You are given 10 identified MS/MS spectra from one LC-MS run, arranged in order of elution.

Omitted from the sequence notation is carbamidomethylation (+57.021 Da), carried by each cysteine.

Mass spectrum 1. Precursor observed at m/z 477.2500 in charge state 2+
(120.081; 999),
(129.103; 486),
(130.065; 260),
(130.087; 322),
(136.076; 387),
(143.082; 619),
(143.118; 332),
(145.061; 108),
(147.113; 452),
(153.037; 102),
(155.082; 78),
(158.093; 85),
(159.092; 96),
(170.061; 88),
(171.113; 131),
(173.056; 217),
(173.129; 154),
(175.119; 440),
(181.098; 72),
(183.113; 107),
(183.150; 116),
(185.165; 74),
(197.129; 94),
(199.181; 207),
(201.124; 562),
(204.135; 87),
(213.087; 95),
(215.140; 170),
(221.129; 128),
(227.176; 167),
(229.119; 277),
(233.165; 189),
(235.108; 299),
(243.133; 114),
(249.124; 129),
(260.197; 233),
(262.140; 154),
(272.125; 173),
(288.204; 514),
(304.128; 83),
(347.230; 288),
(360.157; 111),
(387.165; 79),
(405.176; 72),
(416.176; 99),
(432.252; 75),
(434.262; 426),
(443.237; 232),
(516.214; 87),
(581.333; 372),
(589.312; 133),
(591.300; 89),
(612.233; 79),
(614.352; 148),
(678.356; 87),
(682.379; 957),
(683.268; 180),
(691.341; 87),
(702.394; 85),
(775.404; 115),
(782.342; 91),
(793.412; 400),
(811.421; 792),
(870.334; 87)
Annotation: 120.081: Imm-F | 129.103: y(1)-18 | 130.087: y(1)-17 | 143.082: b(1) | 147.113: y(1) | 173.129: int. SL-28 | 183.113: int. SL-18 | 201.124: int. SL | 221.129: int. TF-28 | 235.108: int. FS | 249.124: int. TF | 260.197: y(2) | 272.125: b(2) | 347.230: y(3) | 434.262: y(4) | 581.333: y(5) | 682.379: y(6) | 793.412: y(7)-18 | 811.421: y(7)
Hits:
1. (+43.01)-VETFSSLK [secure]
Elemental formula: C42H68N10O15 | Cleavages seen: 7 of 7 | Source protein: Zinc finger C3HC-type protein 1 (ZC3HC1, Q86WB0)

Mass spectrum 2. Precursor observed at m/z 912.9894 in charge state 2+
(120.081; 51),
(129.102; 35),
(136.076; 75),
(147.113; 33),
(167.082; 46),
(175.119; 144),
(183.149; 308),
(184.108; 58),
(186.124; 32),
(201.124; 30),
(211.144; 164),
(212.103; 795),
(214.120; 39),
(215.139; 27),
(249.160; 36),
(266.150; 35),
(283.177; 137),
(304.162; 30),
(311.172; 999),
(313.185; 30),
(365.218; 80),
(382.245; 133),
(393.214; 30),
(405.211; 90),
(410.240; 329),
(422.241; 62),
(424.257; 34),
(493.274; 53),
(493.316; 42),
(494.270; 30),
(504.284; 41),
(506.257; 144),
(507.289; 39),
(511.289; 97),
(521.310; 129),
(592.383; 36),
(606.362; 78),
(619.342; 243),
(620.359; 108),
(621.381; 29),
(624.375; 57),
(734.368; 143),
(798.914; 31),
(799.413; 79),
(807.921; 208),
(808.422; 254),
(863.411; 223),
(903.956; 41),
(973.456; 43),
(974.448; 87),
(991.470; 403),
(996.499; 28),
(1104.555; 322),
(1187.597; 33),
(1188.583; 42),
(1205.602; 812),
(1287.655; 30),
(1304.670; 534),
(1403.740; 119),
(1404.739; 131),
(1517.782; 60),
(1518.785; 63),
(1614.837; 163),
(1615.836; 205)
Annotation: 175.119: y(1) | 183.149: a(2) | 184.108: int. PN-28 | 186.124: int. NV-28 | 201.124: int. VT | 211.144: b(2) | 212.103: int. PN | 214.120: int. NV | 215.139: int. TL | 304.162: y(2) | 311.172: int. PNV | 313.185: int. NVV | 405.211: y(3) | 410.240: int. PNVV | 422.241: b(4) | 424.257: int. LPNV | 493.316: a(5) | 504.284: b(5)-17 | 506.257: y(4) | 511.289: int. PNVVT | 521.310: b(5) | 619.342: y(5) | 624.375: int. PNVVTL | 734.368: y(6) | 798.914: y(14)-18^2+ | 799.413: y(14)-17^2+ | 807.921: y(14)^2+ | 808.422: y(14)^2+ iso1 | 863.411: y(7) | 973.456: y(8)-18 | 974.448: y(8)-17 | 991.470: y(8) | 1104.555: y(9) | 1187.597: y(10)-18 | 1188.583: y(10)-17 | 1205.602: y(10) | 1287.655: y(11)-17 | 1304.670: y(11) | 1403.740: y(12) | 1404.739: y(12) iso1 | 1517.782: y(13) | 1518.785: y(13) iso1 | 1614.837: y(14) | 1615.836: y(14) iso1
Hits:
1. PLPNVVTLQQ(+0.98)DITTER [secure]
Elemental formula: C79H133N21O28 | Cleavages seen: 14 of 15 | Source protein: pre-rRNA 2'-O-ribose RNA methyltransferase FTSJ3 (FTSJ3, Q8IY81)

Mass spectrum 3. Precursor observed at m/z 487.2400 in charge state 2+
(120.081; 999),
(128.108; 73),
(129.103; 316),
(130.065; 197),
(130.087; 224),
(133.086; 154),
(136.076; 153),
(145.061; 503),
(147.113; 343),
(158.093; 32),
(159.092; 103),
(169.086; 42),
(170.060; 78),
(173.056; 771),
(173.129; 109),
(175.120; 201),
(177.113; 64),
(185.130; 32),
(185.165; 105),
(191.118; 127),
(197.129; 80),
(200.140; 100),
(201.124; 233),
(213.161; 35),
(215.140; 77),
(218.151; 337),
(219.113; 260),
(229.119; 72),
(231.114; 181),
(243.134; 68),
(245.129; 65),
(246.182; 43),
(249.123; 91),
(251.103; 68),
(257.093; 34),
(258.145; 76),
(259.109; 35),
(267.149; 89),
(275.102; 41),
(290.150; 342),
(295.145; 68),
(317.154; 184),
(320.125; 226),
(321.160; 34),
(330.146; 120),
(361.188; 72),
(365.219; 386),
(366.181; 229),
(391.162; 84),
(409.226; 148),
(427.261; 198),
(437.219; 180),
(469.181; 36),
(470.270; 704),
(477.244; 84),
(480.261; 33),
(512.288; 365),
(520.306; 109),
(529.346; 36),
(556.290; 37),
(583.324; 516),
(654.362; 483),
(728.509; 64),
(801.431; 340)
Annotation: 120.081: Imm-F | 129.103: y(1)-18 | 130.087: y(1)-17 | 145.061: a(1) | 147.113: y(1) | 173.056: b(1) | 191.118: int. FA-28 | 200.140: y(2)-18 | 201.124: y(2)-17 | 218.151: y(2) | 219.113: int. FA | 267.149: int. FF-28 | 290.150: int. FAA | 295.145: int. FF | 320.125: b(2) | 365.219: y(3) | 366.181: int. AFF | 391.162: b(3) | 437.219: int. FAAF | 512.288: y(4) | 583.324: y(5) | 654.362: y(6) | 801.431: y(7)
Hits:
1. (+43.01)-EFAAFFAK [secure]
Elemental formula: C48H64N10O12 | Cleavages seen: 7 of 7 | Source protein: Exocyst complex component 4 (EXOC4, Q96A65)

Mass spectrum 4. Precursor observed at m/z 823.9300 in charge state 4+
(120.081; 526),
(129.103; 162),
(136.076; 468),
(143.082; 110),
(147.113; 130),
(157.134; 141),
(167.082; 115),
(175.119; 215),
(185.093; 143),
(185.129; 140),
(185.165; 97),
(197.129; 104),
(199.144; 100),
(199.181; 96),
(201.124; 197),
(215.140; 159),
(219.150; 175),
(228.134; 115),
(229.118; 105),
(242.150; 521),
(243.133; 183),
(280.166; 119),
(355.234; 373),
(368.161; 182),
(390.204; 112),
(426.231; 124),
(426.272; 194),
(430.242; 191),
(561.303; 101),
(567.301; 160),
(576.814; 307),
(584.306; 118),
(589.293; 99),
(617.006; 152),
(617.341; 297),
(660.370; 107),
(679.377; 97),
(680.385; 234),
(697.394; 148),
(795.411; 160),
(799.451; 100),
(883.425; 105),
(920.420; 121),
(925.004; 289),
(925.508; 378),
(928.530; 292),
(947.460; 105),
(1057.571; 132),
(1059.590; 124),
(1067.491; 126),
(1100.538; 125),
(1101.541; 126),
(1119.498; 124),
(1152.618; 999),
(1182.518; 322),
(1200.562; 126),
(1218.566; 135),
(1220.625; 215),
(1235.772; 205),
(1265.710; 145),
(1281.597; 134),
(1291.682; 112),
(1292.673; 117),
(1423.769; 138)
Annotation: 120.081: Imm-F | 157.134: a(2) | 175.119: y(1) | 185.129: b(2) | 430.242: y(4) | 561.303: a(5) | 567.301: y(5) | 576.814: y(10)^2+ | 584.306: int. PSLQSA | 589.293: b(5) | 617.006: y(17)^3+ | 617.341: y(17)^3+ iso1 | 680.385: y(6) | 795.411: y(7) | 925.004: y(17)^2+ | 925.508: y(17)^2+ iso1 | 1119.498: b(10) | 1152.618: y(10) | 1200.562: b(11)-18 | 1218.566: b(11) | 1265.710: y(11) | 1423.769: y(13)
Hits:
1. AIEQFQTEN(+0.98)GVLLPSLQSALPFLDLHGTPR [probable]
2. AIEQFQ(+0.98)TENGVLLPSLQSALPFLDLHGTPR [outside chance]
Localization is not certain.
Elemental formula: C149H234N38O46 | Cleavages seen: 13 of 29 | Source protein: Negative elongation factor B (NELFB, Q8WX92)

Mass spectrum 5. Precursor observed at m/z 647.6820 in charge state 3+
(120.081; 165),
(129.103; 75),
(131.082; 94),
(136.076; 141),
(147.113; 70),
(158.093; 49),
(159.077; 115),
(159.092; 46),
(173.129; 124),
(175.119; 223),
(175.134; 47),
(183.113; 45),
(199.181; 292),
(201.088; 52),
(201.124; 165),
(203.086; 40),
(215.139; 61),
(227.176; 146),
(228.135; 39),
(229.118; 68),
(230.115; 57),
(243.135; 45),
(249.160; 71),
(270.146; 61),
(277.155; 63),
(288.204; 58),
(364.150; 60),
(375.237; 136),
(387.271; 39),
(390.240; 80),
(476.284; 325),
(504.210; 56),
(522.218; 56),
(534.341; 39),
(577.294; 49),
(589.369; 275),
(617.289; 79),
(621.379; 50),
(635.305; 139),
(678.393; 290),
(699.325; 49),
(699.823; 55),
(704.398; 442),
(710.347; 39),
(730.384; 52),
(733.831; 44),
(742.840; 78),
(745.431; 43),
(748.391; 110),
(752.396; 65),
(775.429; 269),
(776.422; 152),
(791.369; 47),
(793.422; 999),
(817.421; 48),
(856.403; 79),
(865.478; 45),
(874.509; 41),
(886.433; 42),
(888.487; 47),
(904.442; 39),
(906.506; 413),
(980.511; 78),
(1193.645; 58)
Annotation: 120.081: Imm-F | 131.082: a(2) | 136.076: Imm-Y | 158.093: y(1)-17 | 159.077: b(2) | 173.129: int. LS-28 | 175.119: y(1) | 183.113: int. LS-18 | 199.181: int. LL-28 | 201.088: int. AE | 201.124: int. LS | 227.176: int. LL | 229.118: int. IN(+0.98) | 230.115: b(3) | 249.160: int. YL-28 | 277.155: int. YL | 364.150: int. AEY | 387.271: y(3) | 390.240: int. YLL | 504.210: b(5)-18 | 522.218: b(5) | 534.341: y(4) | 617.289: b(6)-18 | 621.379: y(5) | 635.305: b(6) | 678.393: y(6) | 730.384: b(7)-18 | 748.391: b(7) | 793.422: y(7) | 817.421: b(8)-18 | 888.487: y(8)-18 | 904.442: b(9)-18 | 906.506: y(8) | 1193.645: y(11)
Hits:
1. SAAEYLLSSLIN(+0.98)GSFLVR [secure]
Elemental formula: C88H141N21O28 | Cleavages seen: 12 of 17 | Source protein: Tyrosine-protein kinase ABL2 (ABL2, P42684)

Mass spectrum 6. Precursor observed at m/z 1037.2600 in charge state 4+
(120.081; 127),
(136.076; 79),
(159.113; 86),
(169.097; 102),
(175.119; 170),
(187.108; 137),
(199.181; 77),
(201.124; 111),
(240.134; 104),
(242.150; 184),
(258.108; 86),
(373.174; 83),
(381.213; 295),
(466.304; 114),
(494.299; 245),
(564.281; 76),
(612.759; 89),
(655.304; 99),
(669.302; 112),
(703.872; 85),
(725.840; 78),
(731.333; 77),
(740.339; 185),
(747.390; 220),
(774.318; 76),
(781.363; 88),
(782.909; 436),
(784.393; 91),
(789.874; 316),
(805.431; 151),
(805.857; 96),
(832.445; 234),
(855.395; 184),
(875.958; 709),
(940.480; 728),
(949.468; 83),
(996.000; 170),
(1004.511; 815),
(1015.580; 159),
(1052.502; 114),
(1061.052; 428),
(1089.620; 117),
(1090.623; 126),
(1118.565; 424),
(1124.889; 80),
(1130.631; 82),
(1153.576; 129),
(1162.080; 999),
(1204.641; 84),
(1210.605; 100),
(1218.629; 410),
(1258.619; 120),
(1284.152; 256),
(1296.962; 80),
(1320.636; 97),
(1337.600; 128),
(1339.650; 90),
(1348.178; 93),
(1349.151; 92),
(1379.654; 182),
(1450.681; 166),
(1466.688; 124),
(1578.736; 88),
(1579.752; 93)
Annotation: 136.076: Imm-Y | 159.113: a(2) | 169.097: b(2)-18 | 175.119: y(1) | 187.108: b(2) | 201.124: int. LS | 240.134: b(3)-18 | 242.150: int. LQ | 258.108: int. QE | 373.174: b(4) | 564.281: int. PTHDI | 612.759: b(12)^2+ | 669.302: b(13)^2+ | 703.872: y(12)^2+ | 725.840: b(14)^2+ | 747.390: y(13)^2+ | 781.363: b(15)-17^2+ | 782.909: y(14)^2+ | 789.874: b(15)^2+ | 832.445: y(15)^2+ | 855.395: b(16)^2+ | 875.958: y(16)^2+ | 940.480: y(17)^2+ | 996.000: y(18)-17^2+ | 1004.511: y(18)^2+ | 1061.052: y(19)^2+ | 1118.565: y(20)^2+ | 1153.576: y(21)-17^2+ | 1162.080: y(21)^2+ | 1218.629: y(22)^2+ | 1284.152: y(23)^2+ | 1337.600: b(13) | 1339.650: y(24)-17^2+ | 1348.178: y(24)^2+ | 1450.681: b(14) | 1578.736: b(15) | 1579.752: b(15) iso1
Hits:
1. VSADGSQEPTHDILQMLSDLQESVASSRPQEVSAYLTR isolated at M+1 [probable]
Elemental formula: C174H282N50O65S | Cleavages seen: 18 of 37 | Source protein: Armadillo repeat-containing protein 6 (ARMC6, Q6NXE6)

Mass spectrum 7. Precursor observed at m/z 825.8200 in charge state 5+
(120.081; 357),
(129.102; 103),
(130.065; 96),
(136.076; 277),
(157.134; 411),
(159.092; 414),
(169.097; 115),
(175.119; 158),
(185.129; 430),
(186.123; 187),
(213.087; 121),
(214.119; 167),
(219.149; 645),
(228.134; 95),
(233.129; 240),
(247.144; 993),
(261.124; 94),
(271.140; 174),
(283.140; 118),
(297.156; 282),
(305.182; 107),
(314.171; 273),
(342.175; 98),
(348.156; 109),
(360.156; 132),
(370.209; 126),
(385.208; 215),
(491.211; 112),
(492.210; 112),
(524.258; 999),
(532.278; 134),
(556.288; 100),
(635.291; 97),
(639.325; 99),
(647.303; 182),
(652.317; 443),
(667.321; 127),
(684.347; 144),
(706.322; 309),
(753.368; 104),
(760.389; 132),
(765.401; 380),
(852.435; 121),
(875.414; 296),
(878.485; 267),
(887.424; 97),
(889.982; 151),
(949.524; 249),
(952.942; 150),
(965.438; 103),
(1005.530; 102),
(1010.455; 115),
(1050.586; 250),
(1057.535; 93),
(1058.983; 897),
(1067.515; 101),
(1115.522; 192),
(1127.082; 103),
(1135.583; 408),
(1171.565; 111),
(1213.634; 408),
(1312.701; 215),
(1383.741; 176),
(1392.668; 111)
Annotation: 120.081: Imm-F | 136.076: Imm-Y | 157.134: a(2) | 159.092: Imm-W | 169.097: int. PA | 175.119: y(1) | 185.129: b(2) | 186.123: int. VN-28 | 213.087: int. DP | 214.119: int. VN | 228.134: int. VQ | 233.129: int. PY-28 | 261.124: int. PY | 271.140: int. GVN | 283.140: int. PAN | 297.156: int. PAQ | 314.171: b(3) | 342.175: int. NVQ | 348.156: int. EAF | 370.209: int. GVNV | 385.208: b(4) | 491.211: int. FDLD | 492.210: int. PYSGS | 524.258: y(4) | 532.278: b(5) | 635.291: y(5)-17 | 639.325: int. PAQWGV | 647.303: b(6) | 652.317: y(5) | 760.389: b(7) | 765.401: y(6) | 875.414: b(8) | 878.485: y(7) | 889.982: y(16)^2+ | 949.524: y(8) | 1005.530: y(19)^2+ | 1135.583: y(21)^2+ | 1171.565: b(11) | 1213.634: y(10) | 1312.701: y(11) | 1383.741: y(12)
Hits:
1. ALEAFDLDPAQWGVNVQPYSGSPANLAVYTALLQPHDR isolated at M+1 [probable]
Elemental formula: C187H279N49O57 | Cleavages seen: 20 of 37 | Source protein: Serine hydroxymethyltransferase, mitochondrial (SHMT2, P34897)

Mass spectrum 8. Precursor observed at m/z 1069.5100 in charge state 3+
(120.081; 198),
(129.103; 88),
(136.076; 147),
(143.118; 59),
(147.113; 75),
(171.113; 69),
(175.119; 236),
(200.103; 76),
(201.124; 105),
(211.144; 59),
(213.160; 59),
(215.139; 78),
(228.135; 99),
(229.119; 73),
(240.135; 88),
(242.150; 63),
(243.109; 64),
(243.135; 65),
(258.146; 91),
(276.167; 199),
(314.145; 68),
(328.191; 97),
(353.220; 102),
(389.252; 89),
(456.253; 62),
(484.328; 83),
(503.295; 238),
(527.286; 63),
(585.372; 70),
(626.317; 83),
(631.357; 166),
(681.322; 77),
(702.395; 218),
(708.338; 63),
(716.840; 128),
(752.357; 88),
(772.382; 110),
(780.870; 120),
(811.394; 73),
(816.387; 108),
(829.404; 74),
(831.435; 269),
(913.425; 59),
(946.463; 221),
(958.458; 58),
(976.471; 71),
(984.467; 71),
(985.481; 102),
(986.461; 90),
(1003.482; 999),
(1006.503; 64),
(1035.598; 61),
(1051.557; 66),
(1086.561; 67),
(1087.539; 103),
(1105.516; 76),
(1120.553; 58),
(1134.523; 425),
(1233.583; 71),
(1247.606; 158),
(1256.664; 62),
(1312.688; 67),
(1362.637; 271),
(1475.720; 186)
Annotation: 120.081: Imm-F | 143.118: a(2) | 171.113: b(2) | 175.119: y(1) | 200.103: int. QA | 201.124: int. LS | 213.160: int. VL | 215.139: int. LT | 228.135: int. NL | 229.119: int. LD | 240.135: b(3)-18 | 243.109: int. QN | 258.146: b(3) | 276.167: y(2) | 314.145: int. AQN | 353.220: b(4)-18 | 389.252: y(3) | 503.295: y(4) | 626.317: b(7)-18 | 631.357: y(5) | 702.395: y(6) | 811.394: b(10)-18 | 829.404: b(10) | 831.435: y(7) | 946.463: y(8) | 958.458: b(11)-18 | 976.471: b(11) | 985.481: y(9)-18 | 986.461: y(9)-17 | 1003.482: y(9) | 1105.516: b(12) | 1134.523: y(10) | 1233.583: b(13) | 1247.606: y(11) | 1362.637: y(12) | 1475.720: y(13)
Hits:
1. GLSISGEGGAFEQQAAGAVLDLMGDEAQNLTR isolated at M+1 [probable]
Elemental formula: C134H217N39O50S | Cleavages seen: 19 of 31 | Source protein: ATP-dependent RNA helicase DDX54 (DDX54, Q8TDD1)

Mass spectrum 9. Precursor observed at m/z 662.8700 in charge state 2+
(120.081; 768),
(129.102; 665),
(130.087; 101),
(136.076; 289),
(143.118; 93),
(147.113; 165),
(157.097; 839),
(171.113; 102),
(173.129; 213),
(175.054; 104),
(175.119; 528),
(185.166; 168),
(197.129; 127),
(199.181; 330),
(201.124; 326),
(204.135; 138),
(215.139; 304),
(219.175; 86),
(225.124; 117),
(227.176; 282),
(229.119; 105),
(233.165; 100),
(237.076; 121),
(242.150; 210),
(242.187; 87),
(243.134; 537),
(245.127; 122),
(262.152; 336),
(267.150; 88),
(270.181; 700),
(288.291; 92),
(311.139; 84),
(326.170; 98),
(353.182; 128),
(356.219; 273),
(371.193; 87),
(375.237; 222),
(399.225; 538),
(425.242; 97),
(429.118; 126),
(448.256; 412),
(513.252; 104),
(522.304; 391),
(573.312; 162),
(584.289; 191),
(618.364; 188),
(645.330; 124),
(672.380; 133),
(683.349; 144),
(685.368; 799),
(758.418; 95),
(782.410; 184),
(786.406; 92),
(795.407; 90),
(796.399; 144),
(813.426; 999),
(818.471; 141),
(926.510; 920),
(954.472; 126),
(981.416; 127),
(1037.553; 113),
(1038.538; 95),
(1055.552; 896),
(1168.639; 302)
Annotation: 120.081: Imm-F | 129.102: a(1) | 136.076: Imm-Y | 157.097: b(1) | 173.129: int. IS-28 | 175.119: y(1) | 201.124: int. IS | 215.139: int. LE-28 | 225.124: int. LE-18 | 242.150: int. LQ | 242.187: a(2) | 243.134: int. LE | 245.127: y(2)-17 | 262.152: y(2) | 270.181: b(2) | 311.139: int. YF | 353.182: int. ELQ-18 | 356.219: int. LEL | 371.193: int. ELQ | 375.237: y(3) | 399.225: b(3) | 522.304: y(4) | 685.368: y(5) | 786.406: b(6)-17 | 796.399: y(6)-17 | 813.426: y(6) | 926.510: y(7) | 1055.552: y(8) | 1168.639: y(9)
Hits:
1. (+43.01)-LLELQYFISR [probable]
Elemental formula: C62H97N15O17 | Cleavages seen: 9 of 9 | Source protein: Golgi apparatus protein 1 (GLG1, Q92896)

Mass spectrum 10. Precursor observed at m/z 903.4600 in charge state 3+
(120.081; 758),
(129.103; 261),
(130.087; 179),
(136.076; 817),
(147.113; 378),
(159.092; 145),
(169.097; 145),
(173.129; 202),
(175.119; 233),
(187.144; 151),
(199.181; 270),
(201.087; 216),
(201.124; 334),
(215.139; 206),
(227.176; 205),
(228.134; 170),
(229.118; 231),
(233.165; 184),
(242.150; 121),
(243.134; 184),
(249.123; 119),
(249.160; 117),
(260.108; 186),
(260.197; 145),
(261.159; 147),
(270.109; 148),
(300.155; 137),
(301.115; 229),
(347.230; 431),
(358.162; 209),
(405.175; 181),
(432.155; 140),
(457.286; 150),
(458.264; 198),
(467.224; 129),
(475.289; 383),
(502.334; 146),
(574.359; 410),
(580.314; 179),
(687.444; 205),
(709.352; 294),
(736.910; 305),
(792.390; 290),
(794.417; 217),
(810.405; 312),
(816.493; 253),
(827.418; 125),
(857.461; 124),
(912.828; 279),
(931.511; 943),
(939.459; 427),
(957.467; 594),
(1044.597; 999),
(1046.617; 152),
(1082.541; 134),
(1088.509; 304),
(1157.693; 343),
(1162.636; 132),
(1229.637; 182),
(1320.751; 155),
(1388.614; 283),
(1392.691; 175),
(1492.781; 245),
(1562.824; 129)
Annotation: 120.081: Imm-F | 129.103: y(1)-18 | 130.087: y(1)-17 | 136.076: Imm-Y | 147.113: y(1) | 173.129: int. SL-28 | 187.144: a(2) | 199.181: int. LL-28 | 201.124: int. SL | 215.139: b(2) | 227.176: int. LL | 228.134: int. VQ | 229.118: int. DL | 243.134: int. LE | 249.123: int. TF | 260.108: int. MQ | 260.197: y(2) | 301.115: int. QGD | 347.230: y(3) | 358.162: int. DLE | 432.155: int. MQGD | 457.286: y(4)-18 | 458.264: y(4)-17 | 467.224: b(4) | 475.289: y(4) | 574.359: y(5) | 580.314: b(5) | 687.444: y(6) | 709.352: b(6) | 792.390: b(7)-18 | 810.405: b(7) | 816.493: y(7) | 931.511: y(8) | 939.459: b(8)-18 | 957.467: b(8) | 1044.597: y(9) | 1088.509: b(9) | 1157.693: y(10) | 1320.751: y(11) | 1388.614: b(12) | 1492.781: y(13)
Hits:
1. TLHDLETFMQGDYLLDELVQSLK [probable]
Elemental formula: C121H190N28O40S | Cleavages seen: 19 of 22 | Source protein: Peptide chain release factor 1-like, mitochondrial (MTRF1L, Q9UGC7)

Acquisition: Sample species: Homo sapiens. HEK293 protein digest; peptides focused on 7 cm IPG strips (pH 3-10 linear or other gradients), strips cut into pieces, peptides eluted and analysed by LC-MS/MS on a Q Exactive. For digestion, trypsin was used. Fragmentation technique: HCD.